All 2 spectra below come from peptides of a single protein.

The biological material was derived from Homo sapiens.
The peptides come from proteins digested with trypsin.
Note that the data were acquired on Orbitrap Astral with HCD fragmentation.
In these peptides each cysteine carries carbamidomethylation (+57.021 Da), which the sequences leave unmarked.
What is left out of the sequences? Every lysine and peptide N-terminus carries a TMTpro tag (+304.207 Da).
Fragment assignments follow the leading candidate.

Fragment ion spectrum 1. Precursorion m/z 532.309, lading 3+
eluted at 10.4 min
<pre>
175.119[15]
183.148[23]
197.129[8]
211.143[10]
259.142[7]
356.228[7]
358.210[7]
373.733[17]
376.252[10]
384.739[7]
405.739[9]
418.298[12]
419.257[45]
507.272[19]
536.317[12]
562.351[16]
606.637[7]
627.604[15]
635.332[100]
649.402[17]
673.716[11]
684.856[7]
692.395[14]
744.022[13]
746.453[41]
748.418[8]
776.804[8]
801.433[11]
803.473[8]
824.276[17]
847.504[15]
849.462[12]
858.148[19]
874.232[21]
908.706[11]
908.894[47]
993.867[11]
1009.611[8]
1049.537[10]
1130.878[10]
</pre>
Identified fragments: 175.119: y1 | 536.317: y4 | 649.402: y5 | 746.453: y6 | 373.733: y6++ | 847.504: y7 | 507.272: b2 | 635.332: b4 | 748.418: b5 | 849.462: b6 | 259.142: y2-NH3 | 358.210: internal-PLF
Top hit: SDAGITPLFLTR, firm

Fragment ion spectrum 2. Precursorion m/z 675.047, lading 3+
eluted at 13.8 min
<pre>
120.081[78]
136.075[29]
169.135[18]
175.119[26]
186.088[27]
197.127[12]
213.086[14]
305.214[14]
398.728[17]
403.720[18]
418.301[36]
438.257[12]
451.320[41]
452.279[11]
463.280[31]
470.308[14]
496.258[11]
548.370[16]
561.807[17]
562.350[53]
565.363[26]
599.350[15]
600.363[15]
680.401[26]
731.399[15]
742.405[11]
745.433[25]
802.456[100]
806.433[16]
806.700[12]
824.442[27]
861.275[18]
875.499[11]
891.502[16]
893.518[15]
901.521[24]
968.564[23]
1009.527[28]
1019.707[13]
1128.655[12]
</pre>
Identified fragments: 175.119: y1 | 470.308: y4 | 745.433: y6 | 802.456: y7 | 901.521: y8 | 1128.655: y10 | 418.301: b1 | 565.363: b2 | 680.401: b3 | 824.442: b5 | 1009.527: b7 | 806.433: b5-H2O | 169.135: internal-PV-CO | 186.088: internal-AN | 197.127: internal-PV | 120.081: imm F | 305.214: intact tag
Top hit: LFDGSANLVGQFPVVR, firm

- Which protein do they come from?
  Collagen alpha-3(VI) chain (COL6A3, P12111).